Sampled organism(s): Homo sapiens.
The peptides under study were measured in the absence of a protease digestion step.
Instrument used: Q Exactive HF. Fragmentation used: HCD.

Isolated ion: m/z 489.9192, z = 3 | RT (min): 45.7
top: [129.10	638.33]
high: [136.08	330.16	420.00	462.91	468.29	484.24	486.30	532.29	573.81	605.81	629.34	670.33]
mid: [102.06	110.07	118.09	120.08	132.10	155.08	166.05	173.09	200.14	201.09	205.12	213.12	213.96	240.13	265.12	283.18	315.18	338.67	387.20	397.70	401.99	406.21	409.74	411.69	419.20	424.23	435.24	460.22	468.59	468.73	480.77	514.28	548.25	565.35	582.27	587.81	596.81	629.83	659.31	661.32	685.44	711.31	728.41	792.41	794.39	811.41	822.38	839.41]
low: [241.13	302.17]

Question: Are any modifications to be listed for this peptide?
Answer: Yes, the peptide bears oxidation on M11.

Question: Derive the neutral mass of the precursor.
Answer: 1466.736 Da [(m/z − 1.00728) × 3].

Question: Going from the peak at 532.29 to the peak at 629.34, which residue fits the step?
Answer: The gap equals 97.05 and corresponds to proline (P), which has a residue mass of 97.05.

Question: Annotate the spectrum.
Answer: y1 +M[Oxidation] at 166.05; y3 +LR at 435.24; y4 +P at 532.29; y5 +P at 629.34; y5(2+) at 315.18; y6 +Y at 792.41; y9(2+) +FRD at 605.81; y10(2+) +E at 670.33; b5(2+) at 338.67; b6 +Y at 839.41; b7(2+) +P at 468.73; b9(2+) +PL at 573.81; y4-CH4SO at 468.29; y4-H2O at 514.28; y5-CH4SO at 565.35; y5-CH4SO(2+) at 283.18; y6-CH4SO at 728.41; y9-H2O(2+) at 596.81; y10-CH4SO(2+) at 638.33; y10-H2O(2+) at 661.32; b2-H2O at 240.13; b3-H2O at 387.20; b5-NH3 at 659.31; b5-NH3(2+) at 330.16; b6-NH3 at 822.38; b6-NH3(2+) at 411.69; b7-NH3(2+) at 460.22; a6 at 811.41; p-CH4SO(3+) at 468.59; p-NH3(3+) at 484.24; int(FRD) at 419.20; int(EFRD) at 548.25; int(FRDY) at 582.27; imm(E) at 102.06; imm(F) at 120.08; imm(Y) at 136.08

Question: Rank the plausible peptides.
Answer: KEFRDYPPLRM[Oxidation]
Reliability: 99%